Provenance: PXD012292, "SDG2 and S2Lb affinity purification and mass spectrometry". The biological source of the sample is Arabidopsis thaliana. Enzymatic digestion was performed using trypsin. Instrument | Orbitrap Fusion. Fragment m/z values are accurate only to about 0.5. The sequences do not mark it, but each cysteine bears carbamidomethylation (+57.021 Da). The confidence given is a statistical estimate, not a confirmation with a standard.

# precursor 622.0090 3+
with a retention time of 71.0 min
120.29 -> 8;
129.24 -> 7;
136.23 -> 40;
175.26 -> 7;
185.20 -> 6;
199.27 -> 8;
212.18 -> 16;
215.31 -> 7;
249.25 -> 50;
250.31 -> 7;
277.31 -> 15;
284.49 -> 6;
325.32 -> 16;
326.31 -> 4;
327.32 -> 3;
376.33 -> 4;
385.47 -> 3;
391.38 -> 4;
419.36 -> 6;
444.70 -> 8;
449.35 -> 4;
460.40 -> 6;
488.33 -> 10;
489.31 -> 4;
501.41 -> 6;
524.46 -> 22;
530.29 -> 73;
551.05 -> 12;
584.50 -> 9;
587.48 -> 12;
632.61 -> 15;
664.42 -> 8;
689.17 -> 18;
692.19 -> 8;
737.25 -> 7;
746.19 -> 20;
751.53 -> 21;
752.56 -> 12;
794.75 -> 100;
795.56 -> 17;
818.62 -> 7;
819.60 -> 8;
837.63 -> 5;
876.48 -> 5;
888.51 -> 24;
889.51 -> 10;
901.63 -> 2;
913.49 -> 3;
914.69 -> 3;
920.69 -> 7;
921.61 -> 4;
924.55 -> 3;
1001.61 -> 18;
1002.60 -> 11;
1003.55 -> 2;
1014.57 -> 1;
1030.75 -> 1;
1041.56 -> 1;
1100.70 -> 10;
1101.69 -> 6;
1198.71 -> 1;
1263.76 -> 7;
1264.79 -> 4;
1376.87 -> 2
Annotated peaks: {"175.26": "y_1 +R", "664.42": "y_5", "751.53": "y_6 +S", "376.33": "y_6++", "888.51": "y_7 +H", "444.70": "y_7++", "1001.61": "y_8 +I", "501.41": "y_8++", "1100.70": "y_9 +V", "551.05": "y_9++", "1263.76": "y_10 +Y", "632.61": "y_10++", "1376.87": "y_11 +L", "689.17": "y_11++", "746.19": "y_12++ +N", "794.75": "y_13++ +P", "530.29": "y_13+++", "277.31": "b_2 +IY", "488.33": "b_4 +PN", "249.25": "a_2", "584.50": "y_14+++ or b_5-NH3", "120.29": "imm F", "136.23": "imm Y", "489.31": "b_4 isotope", "752.56": "y_6 isotope", "889.51": "y_7 isotope", "1002.60": "y_8 isotope", "1101.69": "y_9 isotope", "1264.79": "y_10 isotope"}
Putative peptide: IYPNLYVIHSTFQIR
Chance of being right: 99%
Chemical formula: C89H134N22O22 | Calculated monoisotopic mass: 1863.0043 Da | Precursor mass error: +0.5 ppm | Explained intensity: 70% | Bonds covered: 10 of 14 | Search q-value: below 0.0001 | Neutral mass: 1863.005 Da | Stretches of unproven order: I1-Y2, T11-I14